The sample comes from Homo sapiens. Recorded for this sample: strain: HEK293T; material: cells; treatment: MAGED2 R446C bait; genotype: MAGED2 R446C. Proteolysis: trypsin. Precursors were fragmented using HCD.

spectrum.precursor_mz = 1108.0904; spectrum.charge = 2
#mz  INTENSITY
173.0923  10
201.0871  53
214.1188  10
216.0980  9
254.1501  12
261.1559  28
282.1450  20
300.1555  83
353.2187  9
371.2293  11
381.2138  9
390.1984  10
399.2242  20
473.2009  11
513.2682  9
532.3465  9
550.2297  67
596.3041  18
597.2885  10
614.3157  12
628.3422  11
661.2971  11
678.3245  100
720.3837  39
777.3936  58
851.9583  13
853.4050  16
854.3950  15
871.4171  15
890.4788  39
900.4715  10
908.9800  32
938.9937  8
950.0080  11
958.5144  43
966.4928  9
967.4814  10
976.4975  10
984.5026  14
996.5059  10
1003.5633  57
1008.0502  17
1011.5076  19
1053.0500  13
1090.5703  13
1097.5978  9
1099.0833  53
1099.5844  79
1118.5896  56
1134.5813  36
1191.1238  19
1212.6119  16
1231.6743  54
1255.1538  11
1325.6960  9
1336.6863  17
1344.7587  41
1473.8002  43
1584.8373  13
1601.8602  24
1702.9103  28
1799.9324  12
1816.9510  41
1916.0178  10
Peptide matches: {"EAVVNTQELLDLLVKC[+57.0215]ENK": "very strong, 99%"}
Formula: C95H163N25O33S
Matched intensity: 85%
Backbone bonds with an ion: 16 of 18
Protein match: Pre-mRNA-processing-splicing factor 8 (PRPF8, Q6P2Q9)
Species: Homo sapiens
Measured neutral mass: 2214.166 Da
Order not fixed by the main ion series: E1-A2, N18-K19
Peak identities:
| m/z | ion |
|---|---|
| 261.1559 | y2 |
| 390.1984 | y3 |
| 550.2297 | y4 |
| 678.3245 | y5 |
| 777.3936 | y6 |
| 890.4788 | y7 |
| 1003.5633 | y8 |
| 1118.5896 | y9 |
| 1231.6743 | y10 |
| 1344.7587 | y11 |
| 1473.8002 | y12 |
| 1601.8602 | y13 |
| 1702.9103 | y14 |
| 851.9583 | y14++ |
| 1816.9510 | y15 |
| 908.9800 | y15++ |
| 1916.0178 | y16 |
| 958.5144 | y16++ |
| 1008.0502 | y17++ |
| 201.0871 | b2 |
| 300.1555 | b3 |
| 399.2242 | b4 |
| 513.2682 | b5 |
| 614.3157 | b6 |
| 871.4171 | b8 |
| 984.5026 | b9 |
| 1212.6119 | b11 |
| 1325.6960 | b12 |
| 661.2971 | y5-NH3 |
| 1584.8373 | y13-NH3 |
| 1799.9324 | y15-NH3 |
| 900.4715 | y15-NH3++ |
| 950.0080 | y16-NH3++ |
| 282.1450 | b3-H2O |
| 381.2138 | b4-H2O |
| 596.3041 | b6-H2O |
| 597.2885 | b6-NH3 |
| 853.4050 | b8-H2O |
| 854.3950 | b8-NH3 |
| 966.4928 | b9-H2O |
| 967.4814 | b9-NH3 |
| 173.0923 | a2 |
| 371.2293 | a4 |
| 1099.0833 | parent-H2O++ |
| 1099.5844 | parent-NH3++ |
| 214.1188 | internal-VN |
| 216.0980 | internal-NT |
| 473.2009 | internal-NTQE |